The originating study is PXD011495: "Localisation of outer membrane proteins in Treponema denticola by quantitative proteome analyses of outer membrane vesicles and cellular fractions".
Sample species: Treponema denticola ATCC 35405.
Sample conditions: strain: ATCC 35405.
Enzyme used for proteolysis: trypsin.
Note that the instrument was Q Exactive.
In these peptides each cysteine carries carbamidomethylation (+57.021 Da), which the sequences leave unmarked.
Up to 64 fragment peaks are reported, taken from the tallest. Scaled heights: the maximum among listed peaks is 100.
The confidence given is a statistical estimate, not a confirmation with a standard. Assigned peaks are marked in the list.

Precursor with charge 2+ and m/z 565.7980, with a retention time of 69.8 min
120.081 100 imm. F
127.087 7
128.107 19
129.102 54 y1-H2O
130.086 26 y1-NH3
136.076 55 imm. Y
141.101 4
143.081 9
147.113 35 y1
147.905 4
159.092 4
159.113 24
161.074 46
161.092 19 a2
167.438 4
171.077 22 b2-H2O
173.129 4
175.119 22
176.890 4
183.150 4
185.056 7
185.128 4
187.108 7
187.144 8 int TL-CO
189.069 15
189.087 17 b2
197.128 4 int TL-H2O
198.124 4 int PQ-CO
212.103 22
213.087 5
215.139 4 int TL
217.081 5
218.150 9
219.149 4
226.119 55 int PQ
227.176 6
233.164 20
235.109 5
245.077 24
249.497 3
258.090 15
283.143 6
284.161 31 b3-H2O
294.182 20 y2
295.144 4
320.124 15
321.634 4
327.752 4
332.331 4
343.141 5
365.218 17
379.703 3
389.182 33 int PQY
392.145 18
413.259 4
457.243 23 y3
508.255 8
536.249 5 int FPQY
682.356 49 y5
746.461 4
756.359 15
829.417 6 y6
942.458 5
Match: STLFPQYFK 0.99
PTMs: none
Intensity explained: 58%
Cleavages seen: 6 of 8
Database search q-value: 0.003
From protein: Uncharacterized protein (TDE_0533, Q73QB0)
Taxon: Treponema denticola